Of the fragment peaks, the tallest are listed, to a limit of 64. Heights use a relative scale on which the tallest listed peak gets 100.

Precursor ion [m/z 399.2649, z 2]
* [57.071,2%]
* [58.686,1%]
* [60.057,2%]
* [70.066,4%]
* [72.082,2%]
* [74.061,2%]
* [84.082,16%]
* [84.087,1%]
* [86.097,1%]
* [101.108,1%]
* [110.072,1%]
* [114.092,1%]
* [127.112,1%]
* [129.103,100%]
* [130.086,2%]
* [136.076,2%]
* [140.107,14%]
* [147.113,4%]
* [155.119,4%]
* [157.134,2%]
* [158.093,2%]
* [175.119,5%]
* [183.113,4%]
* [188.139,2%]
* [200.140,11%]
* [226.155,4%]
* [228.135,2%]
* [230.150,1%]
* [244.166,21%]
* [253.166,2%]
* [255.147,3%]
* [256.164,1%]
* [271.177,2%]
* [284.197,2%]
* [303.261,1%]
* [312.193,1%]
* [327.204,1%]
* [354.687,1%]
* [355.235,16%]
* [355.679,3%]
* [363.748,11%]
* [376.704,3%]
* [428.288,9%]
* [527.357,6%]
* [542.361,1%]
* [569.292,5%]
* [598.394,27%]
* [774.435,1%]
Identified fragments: y(1) +K (147.113), y(2) +P (244.166), y(3) +K(+56.03) (428.288), y(4) +V (527.357), y(5) +A (598.394), y(6) 2+ +K (363.748), b(2) +AK (200.140), b(3) +A (271.177), y(1)-H2O (129.103), y(1)-NH3 (130.086), y(2)-H2O (226.155), y(6)-NH3 2+ (355.235), b(2)-NH3 (183.113), b(3)-H2O (253.166), P immonium (70.066), V immonium (72.082), K-NH3 immonium (84.082), K immonium (101.108)
Assignment: AKAVK(+56.03)PK
How sure: 0.90
Alternative assignments: none
Chemical formula: C37H68N10O9 | Cleavages seen: 6 of 6 | Precursor neutral mass: 796.515 Da | Stretches of unproven order: none

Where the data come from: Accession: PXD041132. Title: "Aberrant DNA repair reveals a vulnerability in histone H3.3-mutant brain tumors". Origin (species): Homo sapiens. Sample conditions: strain: U2OS; material: cells (histone gel bands from total extract). The protease used was trypsin. MS2 spectra: HCD, acquired on Q Exactive HF.